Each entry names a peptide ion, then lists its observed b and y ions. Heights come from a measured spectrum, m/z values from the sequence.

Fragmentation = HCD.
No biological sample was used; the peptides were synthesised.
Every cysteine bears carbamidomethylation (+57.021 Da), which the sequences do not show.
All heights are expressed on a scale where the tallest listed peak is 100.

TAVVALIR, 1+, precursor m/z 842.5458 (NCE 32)
175.119: 100 = y1
442.266: 77 = b5
272.160: 47 = b3
555.350: 37 = b6
371.229: 31 = b4
173.092: 13 = b2
288.203: 10 = y2
741.498: 7 = y7

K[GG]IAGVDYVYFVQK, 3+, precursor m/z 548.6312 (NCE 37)
684.372: 100 = y5
698.383: 73 = b6
275.171: 61 = y2
861.446: 61 = b7
374.240: 60 = y3
521.308: 58 = y4
685.361: 37 = b11++
147.113: 36 = y1
356.229: 34 = b2
583.356: 28 = b5
484.288: 19 = b4
427.266: 15 = b3
783.440: 13 = y6
960.515: 12 = b8
261.158: 11 = y4++

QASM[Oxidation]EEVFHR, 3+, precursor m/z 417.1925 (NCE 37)
175.119: 100 = y1
459.246: 81 = y3
558.315: 45 = y4
312.178: 43 = y2
687.357: 36 = y5
816.400: 30 = y6
287.135: 7 = b3
156.593: 6 = y2++
200.103: 6 = b2
230.127: 6 = y3++
408.704: 3 = y6++
563.213: 2 = b5

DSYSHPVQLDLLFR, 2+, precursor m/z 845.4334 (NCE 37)
1100.646: 100 = y9
548.355: 34 = y4
175.119: 11 = y1
904.525: 10 = y7
1003.594: 10 = y8
590.221: 7 = b5
663.382: 6 = y5
776.466: 6 = y6
1237.705: 5 = y10
203.066: 3 = b2
322.187: 3 = y2
366.130: 3 = b3
435.271: 3 = y3
453.162: 3 = b4
619.356: 3 = y10++
1142.511: 3 = b10
1324.737: 3 = y11
550.827: 2 = y9++
687.273: 1 = b6
914.400: 1 = b8

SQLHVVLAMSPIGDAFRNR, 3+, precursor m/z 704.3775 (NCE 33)
773.912: 100 = y14++
823.446: 64 = y15++
724.377: 34 = y13++
216.098: 27 = b2
466.241: 27 = b4
891.975: 27 = y16++
667.835: 25 = y12++
724.882: 25 = b14++
565.309: 17 = b5
332.188: 16 = y5++
948.517: 16 = y17++
632.317: 12 = y11++
663.369: 10 = y5
664.378: 9 = b6
175.119: 8 = y1
523.281: 8 = y9++
329.182: 6 = b3
566.797: 6 = y10++
848.499: 5 = b8
1045.554: 5 = y9
777.462: 3 = b7
289.162: 2 = y2
332.692: 2 = b6++

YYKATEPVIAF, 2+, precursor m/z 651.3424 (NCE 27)
952.477: 100 = b8
166.086: 68 = y1
237.123: 62 = y2
1065.562: 41 = b9
427.208: 36 = b7++
756.356: 26 = b6
533.284: 16 = b9++
476.742: 14 = b8++
1136.599: 11 = b10
568.803: 10 = b10++
350.207: 9 = y3
546.329: 9 = y5
975.551: 6 = y9
327.134: 5 = b2
526.266: 5 = b4
455.229: 3 = b3
853.409: 3 = b7

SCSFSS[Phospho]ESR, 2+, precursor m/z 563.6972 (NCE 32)
248.070: 100 = b2
879.324: 90 = y7
262.151: 31 = y2
792.292: 31 = y6
335.102: 25 = b3
175.119: 18 = y1
391.194: 18 = y3
645.224: 16 = y5
520.181: 12 = y8++
558.192: 12 = y4

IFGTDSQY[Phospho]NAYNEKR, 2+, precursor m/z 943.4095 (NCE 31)
813.333: 100 = y13++
894.443: 92 = y7
886.867: 88 = y14++
1137.472: 75 = y8
546.299: 64 = y4
1352.563: 62 = y10
175.119: 60 = y1
709.363: 57 = y5
780.400: 57 = y6
261.160: 56 = b2
676.785: 55 = y10++
303.214: 54 = y2
734.299: 30 = y11++
432.257: 29 = y3
318.181: 26 = b3
1467.590: 26 = y11
1625.659: 26 = y13
784.823: 24 = y12++
534.256: 13 = b5
1265.531: 8 = y9

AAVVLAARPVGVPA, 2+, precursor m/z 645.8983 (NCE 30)
187.108: 100 = y2
1104.689: 62 = b12
837.494: 27 = y9
950.578: 25 = y10
242.150: 23 = b3
766.457: 16 = y8
341.218: 11 = b4
1005.620: 9 = b11
1049.647: 9 = y11
752.478: 8 = b8
695.420: 5 = y7
454.302: 4 = b5
143.081: 3 = b2
525.340: 3 = b6
948.599: 3 = b10
539.319: 2 = y6
286.176: 1 = y3

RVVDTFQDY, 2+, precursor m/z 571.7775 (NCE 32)
571.320: 100 = b5
718.388: 76 = b6
846.447: 70 = b7
182.081: 68 = y1
961.474: 61 = b8
470.272: 55 = b4
297.108: 45 = y2
355.245: 14 = b3
256.177: 4 = b2
425.167: 3 = y3
481.241: 3 = b8++
286.164: 2 = b5++